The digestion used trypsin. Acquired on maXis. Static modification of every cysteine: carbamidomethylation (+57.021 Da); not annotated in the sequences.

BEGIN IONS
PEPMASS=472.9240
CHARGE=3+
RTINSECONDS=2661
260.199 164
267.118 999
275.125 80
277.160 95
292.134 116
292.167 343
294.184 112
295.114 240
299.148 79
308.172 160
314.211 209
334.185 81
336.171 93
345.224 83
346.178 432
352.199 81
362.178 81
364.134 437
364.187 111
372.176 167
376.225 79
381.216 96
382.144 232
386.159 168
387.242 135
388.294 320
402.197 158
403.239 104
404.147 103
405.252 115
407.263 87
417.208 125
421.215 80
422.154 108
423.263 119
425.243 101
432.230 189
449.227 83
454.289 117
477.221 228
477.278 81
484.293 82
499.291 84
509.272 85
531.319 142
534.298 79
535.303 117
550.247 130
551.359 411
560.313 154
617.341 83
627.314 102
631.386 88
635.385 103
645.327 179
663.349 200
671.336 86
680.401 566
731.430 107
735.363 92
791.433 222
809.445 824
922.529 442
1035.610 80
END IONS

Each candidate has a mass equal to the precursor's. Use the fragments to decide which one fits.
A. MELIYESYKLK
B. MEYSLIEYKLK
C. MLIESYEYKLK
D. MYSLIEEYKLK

Answer: D (MYSLIEEYKLK).

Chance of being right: 99%
What each peak is:
260.199 y2
388.294 y3
551.359 y4
680.401 y5
809.445 y6
922.529 y7
1035.610 y8
295.114 b2
382.144 b3
791.433 y6-18
364.134 b3-18
477.221 b4-18
627.314 b10-17^2
267.118 a2
292.167 internal-YK
314.211 internal-SLI
346.178 internal-YSL-18
364.187 internal-YSL
372.176 internal-IEE
405.252 internal-YKL
534.298 internal-EYKL